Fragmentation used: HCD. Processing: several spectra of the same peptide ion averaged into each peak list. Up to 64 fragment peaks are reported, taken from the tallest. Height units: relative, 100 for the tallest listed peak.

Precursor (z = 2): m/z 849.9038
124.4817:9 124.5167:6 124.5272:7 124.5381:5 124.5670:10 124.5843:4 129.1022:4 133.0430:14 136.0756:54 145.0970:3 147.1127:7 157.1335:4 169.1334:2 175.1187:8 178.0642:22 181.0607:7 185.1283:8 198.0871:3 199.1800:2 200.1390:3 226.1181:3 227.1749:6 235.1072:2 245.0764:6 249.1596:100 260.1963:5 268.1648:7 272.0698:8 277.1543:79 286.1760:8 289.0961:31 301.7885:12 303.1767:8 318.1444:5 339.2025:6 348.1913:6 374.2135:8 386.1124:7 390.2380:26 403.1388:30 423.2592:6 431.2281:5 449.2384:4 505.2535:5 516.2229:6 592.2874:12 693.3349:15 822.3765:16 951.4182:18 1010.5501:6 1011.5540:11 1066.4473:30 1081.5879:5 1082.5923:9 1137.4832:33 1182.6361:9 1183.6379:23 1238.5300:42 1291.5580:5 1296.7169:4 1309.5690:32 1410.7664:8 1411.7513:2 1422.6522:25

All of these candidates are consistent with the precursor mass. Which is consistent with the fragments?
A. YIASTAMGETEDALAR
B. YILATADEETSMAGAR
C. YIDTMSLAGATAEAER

Best fit: B
Matches (b and y ions) = 4 for A, 15 for B and 3 for C.

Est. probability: 0.99
Identified fragments: 136.08 -> Y immonium; 157.13 -> internal-LA-CO; 175.12 -> y1; 185.13 -> internal-LA; 199.18 -> internal-IL-CO; 227.17 -> internal-IL; 245.08 -> internal-DE; 249.16 -> a2; 268.16 -> internal-LAT-H2O; 277.15 -> b2; 286.18 -> internal-LAT; 303.18 -> y3; 374.21 -> y4; 390.24 -> b3; 505.25 -> y5; 592.29 -> y6; 693.33 -> y7; 822.38 -> y8; 951.42 -> y9; 1066.45 -> y10; 1137.48 -> y11; 1238.53 -> y12; 1291.56 -> y13-H2O; 1309.57 -> y13; 1422.65 -> y14